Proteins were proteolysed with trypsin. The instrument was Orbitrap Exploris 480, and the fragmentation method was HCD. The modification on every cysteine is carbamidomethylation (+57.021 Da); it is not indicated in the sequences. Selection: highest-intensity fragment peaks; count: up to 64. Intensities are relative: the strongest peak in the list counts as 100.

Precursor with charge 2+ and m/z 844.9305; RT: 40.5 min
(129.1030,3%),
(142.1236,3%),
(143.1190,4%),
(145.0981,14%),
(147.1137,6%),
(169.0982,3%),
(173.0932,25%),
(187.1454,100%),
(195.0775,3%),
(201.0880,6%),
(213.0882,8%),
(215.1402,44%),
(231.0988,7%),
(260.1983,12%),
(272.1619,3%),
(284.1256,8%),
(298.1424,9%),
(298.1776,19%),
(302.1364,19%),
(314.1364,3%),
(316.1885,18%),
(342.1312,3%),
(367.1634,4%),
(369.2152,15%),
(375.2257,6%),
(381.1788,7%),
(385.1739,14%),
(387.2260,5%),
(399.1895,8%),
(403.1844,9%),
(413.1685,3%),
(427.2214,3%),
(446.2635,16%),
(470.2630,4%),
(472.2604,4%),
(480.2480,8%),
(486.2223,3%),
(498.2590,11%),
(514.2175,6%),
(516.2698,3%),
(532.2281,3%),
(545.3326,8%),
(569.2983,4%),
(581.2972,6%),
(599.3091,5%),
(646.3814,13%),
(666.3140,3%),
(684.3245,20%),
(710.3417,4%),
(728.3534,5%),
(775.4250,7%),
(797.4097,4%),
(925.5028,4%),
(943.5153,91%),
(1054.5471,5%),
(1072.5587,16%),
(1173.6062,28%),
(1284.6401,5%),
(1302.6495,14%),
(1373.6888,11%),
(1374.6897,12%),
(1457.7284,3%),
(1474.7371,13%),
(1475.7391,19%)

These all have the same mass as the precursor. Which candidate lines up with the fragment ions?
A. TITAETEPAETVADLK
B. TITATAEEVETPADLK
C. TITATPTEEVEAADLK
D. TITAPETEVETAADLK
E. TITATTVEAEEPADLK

A, peptide TITAETEPAETVADLK. Matched fragment ions of the b and y series: 18 for A, 10 for B, 10 for C, 10 for D and 10 for E.

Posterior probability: 99%
Peak annotations:
129.1030,y1-H2O
145.0981,int(TA-CO)
147.1137,y1
169.0982,int(PA)
173.0932,int(TA)
187.1454,a2
201.0880,int(AE)
213.0882,int(ET-H2O)
215.1402,b2
231.0988,int(ET)
260.1983,y2
272.1619,int(TVA)
284.1256,int(TAE-H2O)
298.1424,int(EPA)
298.1776,b3-H2O
302.1364,int(TAE)
316.1885,b3
369.2152,b4-H2O
375.2257,y3
387.2260,b4
399.1895,int(TEPA)
403.1844,int(TAET)
446.2635,y4
472.2604,y9++
498.2590,b5-H2O
516.2698,b5
545.3326,y5
569.2983,int(PAETVA)
599.3091,b6-H2O
646.3814,y6
728.3534,b7-H2O
775.4250,y7
925.5028,y9-H2O
943.5153,y9
1054.5471,y10-H2O
1072.5587,y10
1173.6062,y11
1284.6401,y12-H2O
1302.6495,y12
1373.6888,y13
1374.6897,y13 isotope
1474.7371,y14
1475.7391,y14 isotope